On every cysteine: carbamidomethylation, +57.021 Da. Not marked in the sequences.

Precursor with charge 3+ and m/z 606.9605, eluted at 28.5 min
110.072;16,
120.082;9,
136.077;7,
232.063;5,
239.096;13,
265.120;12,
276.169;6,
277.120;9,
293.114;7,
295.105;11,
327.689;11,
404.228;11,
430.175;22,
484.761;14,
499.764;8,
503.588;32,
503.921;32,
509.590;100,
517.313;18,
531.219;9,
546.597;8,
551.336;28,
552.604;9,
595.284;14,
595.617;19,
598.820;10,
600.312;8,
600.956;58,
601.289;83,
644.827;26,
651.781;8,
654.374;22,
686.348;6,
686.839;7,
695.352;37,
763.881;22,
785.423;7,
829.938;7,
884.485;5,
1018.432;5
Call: YEHTGTTNNFHIQTR, 0.99
Mods: none; Mass error: +8.3 ppm; Explained intensity: 69%; Observed mass: 1817.860 Da; Order not fixed by the main ion series: G5-N9, T14-R15
Peaks accounted for:
m/z 110.072: imm(H)
m/z 120.082: imm(F)
m/z 136.077: imm(Y)
m/z 265.120: a2
m/z 276.169: y2
m/z 293.114: b2
m/z 327.689: y5 2+
m/z 404.228: y3
m/z 430.175: b3
m/z 509.590: y13 3+
m/z 517.313: y4
m/z 531.219: b4
m/z 552.604: y14 3+
m/z 600.956: parent-H2O 3+
m/z 601.289: parent-NH3 3+
m/z 644.827: y11 2+
m/z 651.781: b11 2+
m/z 654.374: y5
m/z 686.348: y12-H2O 2+
m/z 686.839: y12-NH3 2+
m/z 695.352: y12 2+
m/z 763.881: y13 2+
m/z 1018.432: b9

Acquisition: Species sampled: Homo sapiens. Precursor fragmentation: HCD.